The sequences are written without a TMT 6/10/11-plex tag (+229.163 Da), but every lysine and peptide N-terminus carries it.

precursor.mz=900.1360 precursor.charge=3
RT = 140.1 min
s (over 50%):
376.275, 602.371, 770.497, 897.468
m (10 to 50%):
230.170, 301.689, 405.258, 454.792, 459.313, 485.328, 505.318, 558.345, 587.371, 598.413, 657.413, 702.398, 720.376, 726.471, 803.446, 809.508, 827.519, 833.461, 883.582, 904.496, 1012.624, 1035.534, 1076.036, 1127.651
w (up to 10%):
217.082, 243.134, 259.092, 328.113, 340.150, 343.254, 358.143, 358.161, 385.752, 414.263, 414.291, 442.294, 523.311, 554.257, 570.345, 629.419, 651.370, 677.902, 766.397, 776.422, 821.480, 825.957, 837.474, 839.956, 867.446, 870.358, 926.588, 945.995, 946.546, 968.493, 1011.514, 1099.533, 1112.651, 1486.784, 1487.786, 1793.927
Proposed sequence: TLNVILEDTEEIMTTDQM[+15.9949]K - 0.99
Mods: oxidation on M18
Calculated monoisotopic mass: 2697.3858 Da
Mass error: +0.1 ppm
Share of listed intensity explained: 41%
Cleavages seen: 14 of 18
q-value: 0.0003
Source protein: Intermembrane lipid transfer protein Vps13 (Vps13, A1Z713)
Protein positions: 1064-1082
Fragment assignments: 376.275 y1, 523.311 y2, 651.370 y3, 766.397 y4, 867.446 y5, 968.493 y6, 1099.533 y7, 558.345 b3, 657.413 b4, 770.497 b5, 883.582 b6, 1012.624 b7, 1127.651 b8, 1486.784 b11, 459.313 y2-64, 587.371 y3-64, 702.398 y4-64, 803.446 y5-64, 904.496 y6-64, 1035.534 y7-64, 629.419 a4, 340.150 internal LED-18, 358.161 internal LED, 230.170 whole tag, 1487.786 b11 M+1

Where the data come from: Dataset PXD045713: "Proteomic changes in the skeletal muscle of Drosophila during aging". The sample was sourced from Drosophila melanogaster. The sample: run type: fraction series; strain: w1118; material: thorax (skeletal muscle), male; mixed conditions: age 1 week and 8 weeks; fraction: 14. Peptides were generated by digestion with trypsin. Instrument and fragmentation method: Orbitrap Fusion, HCD.